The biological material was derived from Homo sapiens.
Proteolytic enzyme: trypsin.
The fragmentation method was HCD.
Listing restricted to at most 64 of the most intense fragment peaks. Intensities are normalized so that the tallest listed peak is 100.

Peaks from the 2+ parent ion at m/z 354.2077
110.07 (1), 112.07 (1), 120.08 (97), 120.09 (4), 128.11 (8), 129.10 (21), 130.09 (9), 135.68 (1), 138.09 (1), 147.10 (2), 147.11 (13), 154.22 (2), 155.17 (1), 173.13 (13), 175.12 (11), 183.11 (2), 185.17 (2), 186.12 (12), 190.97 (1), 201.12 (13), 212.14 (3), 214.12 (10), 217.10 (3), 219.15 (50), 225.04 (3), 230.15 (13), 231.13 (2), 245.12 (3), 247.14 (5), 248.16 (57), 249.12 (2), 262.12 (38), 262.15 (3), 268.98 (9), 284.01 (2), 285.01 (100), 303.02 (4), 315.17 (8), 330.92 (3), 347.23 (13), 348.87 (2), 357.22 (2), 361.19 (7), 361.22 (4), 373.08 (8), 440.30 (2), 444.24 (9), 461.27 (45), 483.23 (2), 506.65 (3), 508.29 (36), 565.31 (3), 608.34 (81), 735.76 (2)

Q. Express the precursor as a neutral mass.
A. Computed: 706.401 Da. Method: (m/z − 1.00728) × 2.

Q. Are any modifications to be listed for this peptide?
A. None to report.

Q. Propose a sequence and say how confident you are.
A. VFNVTK
P(correct): 99%
Other possibilities: none close

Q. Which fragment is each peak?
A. 120.08 Imm-F; 129.10 y1-H2O; 130.09 y1-NH3; 147.11 y1; 173.13 VT-CO internal; 183.11 VT-H2O internal; 186.12 NV-CO internal; 201.12 VT internal; 214.12 NV internal; 219.15 a2; 230.15 y2-H2O; 231.13 y2-NH3; 247.14 b2; 248.16 y2; 262.12 FN internal; 315.17 NVT internal; 347.23 y3; 361.19 b3; 444.24 y4-NH3; 461.27 y4; 608.34 y5